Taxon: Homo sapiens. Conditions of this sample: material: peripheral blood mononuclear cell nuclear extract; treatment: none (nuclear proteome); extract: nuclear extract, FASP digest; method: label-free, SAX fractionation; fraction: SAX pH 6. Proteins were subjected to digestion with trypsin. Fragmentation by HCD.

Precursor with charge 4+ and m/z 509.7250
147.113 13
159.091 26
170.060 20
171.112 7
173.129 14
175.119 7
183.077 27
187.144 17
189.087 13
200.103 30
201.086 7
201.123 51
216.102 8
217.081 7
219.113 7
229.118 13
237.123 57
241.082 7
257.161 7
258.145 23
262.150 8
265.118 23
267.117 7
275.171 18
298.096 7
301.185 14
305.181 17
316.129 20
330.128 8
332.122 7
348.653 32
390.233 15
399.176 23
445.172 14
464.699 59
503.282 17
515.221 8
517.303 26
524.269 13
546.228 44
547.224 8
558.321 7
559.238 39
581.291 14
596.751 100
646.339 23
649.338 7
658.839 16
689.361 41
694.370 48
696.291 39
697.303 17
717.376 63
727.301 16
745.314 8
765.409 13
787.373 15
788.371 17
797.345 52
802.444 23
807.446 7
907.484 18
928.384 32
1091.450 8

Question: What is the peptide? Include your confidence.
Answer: AQWEETVTYMTHC(cam)HSR, 99%

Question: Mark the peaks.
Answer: 596.75 (y(9) 2+); 464.70 (y(7) 2+); 237.12 (internal-TY-CO); 797.35 (y(6)); 201.12 (internal-TV); 546.23 (y(8) 2+); 559.24 (y(4)); 696.29 (y(5)); 928.38 (y(7)); 348.65 (y(5) 2+); 200.10 (b(2)); 183.08 (b(2)-NH3); 159.09 (W immonium); 399.18 (y(6) 2+); 265.12 (internal-TY); 316.13 (internal-WE); 727.30 (b(6)-H2O); 173.13 (internal-TV-CO); 445.17 (internal-WEE); 1091.45 (y(8)); 745.31 (b(6)); 515.22 (b(4)); 262.15 (y(2)); 298.10 (internal-HC(cam)); 175.12 (y(1))

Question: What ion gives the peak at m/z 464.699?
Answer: That's y(7) 2+ at m/z 464.699, in other words the last 7 residues (MTHCHSR), charge 2+.

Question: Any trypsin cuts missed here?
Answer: None were missed.